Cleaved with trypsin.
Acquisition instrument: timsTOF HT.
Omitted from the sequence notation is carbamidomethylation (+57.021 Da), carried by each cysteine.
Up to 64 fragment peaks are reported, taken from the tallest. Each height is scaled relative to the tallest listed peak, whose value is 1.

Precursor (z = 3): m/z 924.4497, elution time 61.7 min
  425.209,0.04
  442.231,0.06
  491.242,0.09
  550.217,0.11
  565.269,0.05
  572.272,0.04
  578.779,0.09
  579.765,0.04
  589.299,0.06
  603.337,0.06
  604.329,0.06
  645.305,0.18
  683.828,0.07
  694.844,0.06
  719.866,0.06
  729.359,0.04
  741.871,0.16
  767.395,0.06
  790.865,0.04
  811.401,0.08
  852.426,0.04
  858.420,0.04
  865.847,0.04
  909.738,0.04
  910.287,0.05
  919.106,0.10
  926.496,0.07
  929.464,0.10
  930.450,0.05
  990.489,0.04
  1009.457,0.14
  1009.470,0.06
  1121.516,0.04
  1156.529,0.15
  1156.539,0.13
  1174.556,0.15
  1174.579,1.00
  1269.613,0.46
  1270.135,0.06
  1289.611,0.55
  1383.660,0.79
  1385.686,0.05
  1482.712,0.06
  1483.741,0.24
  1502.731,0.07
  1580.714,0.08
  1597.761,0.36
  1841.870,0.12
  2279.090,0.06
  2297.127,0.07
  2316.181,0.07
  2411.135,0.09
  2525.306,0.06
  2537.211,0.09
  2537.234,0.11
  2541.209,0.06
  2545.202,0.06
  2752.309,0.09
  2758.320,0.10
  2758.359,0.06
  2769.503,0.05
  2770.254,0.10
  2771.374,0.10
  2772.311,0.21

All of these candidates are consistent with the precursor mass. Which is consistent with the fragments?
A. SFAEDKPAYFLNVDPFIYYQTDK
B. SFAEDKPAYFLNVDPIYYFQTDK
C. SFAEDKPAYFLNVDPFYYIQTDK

Option C. Totals of matched b and y ions: 18 for A, 16 for B and 20 for C.

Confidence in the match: 99%
Peak identities: internal LNVD at 442.231, y4 at 491.242, b5 at 550.217, b10 2+ at 578.779, y5 at 604.329, y10 2+ at 645.305, b12-NH3 2+ at 683.828, y11 2+ at 694.844, b13 2+ at 741.871, y6 at 767.395, b14-NH3 2+ at 790.865, y7 at 930.450, y16-NH3 2+ at 990.489, b9 at 1009.457, b10 at 1156.529, y9 at 1174.579, b11 at 1269.613, y10 at 1289.611, b12 at 1383.660, b13 at 1482.712, y12 at 1502.731, b14-NH3 at 1580.714, b14 at 1597.761, b16 at 1841.870, y21 at 2537.234